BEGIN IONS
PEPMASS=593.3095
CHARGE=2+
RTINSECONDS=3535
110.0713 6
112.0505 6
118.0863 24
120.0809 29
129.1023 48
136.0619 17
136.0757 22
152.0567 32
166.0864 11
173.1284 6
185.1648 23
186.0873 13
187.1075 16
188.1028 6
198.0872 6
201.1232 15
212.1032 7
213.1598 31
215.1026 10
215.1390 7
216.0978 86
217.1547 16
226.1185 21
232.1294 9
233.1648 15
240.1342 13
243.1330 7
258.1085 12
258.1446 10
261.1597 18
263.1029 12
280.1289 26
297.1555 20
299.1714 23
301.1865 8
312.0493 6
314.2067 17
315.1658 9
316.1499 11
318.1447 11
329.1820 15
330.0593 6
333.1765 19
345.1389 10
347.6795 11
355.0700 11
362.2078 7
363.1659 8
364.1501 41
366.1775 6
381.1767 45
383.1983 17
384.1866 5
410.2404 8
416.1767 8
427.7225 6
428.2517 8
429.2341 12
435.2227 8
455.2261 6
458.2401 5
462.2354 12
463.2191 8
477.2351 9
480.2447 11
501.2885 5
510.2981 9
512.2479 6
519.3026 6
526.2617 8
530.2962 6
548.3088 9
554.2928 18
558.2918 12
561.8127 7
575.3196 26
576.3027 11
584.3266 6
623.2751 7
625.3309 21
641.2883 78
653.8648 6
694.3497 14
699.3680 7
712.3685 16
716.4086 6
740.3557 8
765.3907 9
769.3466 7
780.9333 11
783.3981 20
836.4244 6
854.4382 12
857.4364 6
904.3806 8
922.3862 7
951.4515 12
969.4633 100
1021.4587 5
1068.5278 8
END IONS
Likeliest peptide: LSGAPQASAADVV
Certainty: firm
Modified residues: none
Monoisotopic mass: 1184.6037 Da
Precursor error: +0.6 ppm
Share of listed intensity explained: 35%
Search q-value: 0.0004
Source protein: 3-ketoacyl-CoA thiolase, peroxisomal (ACAA1, P09110)
Residues: 27-39
Observed mass: 1184.604 Da
Fragment matches:
  118.0863 y1
  173.1284 a2
  198.0872 internal SGA-H2O
  201.1232 b2
  216.0978 internal SGA
  217.1547 y2
  226.1185 internal GAP
  240.1342 b3-H2O
  258.1085 internal AAD
  258.1446 b3
  297.1555 internal APQ
  301.1865 a4
  329.1820 b4
  345.1389 internal SAAD
  384.1866 internal PQAS
  455.2261 internal PQASA
  526.2617 internal PQASAA
  554.2928 b6
  625.3309 b7
  694.3497 b8-H2O
  712.3685 b8
  765.3907 b9-H2O
  783.3981 b9
  836.4244 b10-H2O
  854.4382 b10
  857.4364 y9
  951.4515 b11-H2O
  969.4633 b11
  1068.5278 b12

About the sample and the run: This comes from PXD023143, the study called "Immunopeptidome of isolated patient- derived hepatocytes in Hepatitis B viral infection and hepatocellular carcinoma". Material from Homo sapiens was analysed. HLA-I immunoprecipitation from isolated hepatocytes; peptides eluted with 0.15% TFA, 10 kDa filtered, C18/HLB desalted; nanoLC (50 cm C18, 2 h gradient) on Orbitrap Fusion Lumos, positive mode, DDA with HCD fragmentation. Experimental condition: extract: HLA-I bound peptides (immunoprecipitation). Prep note: protease digestion skipped. The peptide ions were fragmented by HCD; the mass spectrometer was Orbitrap Fusion Lumos.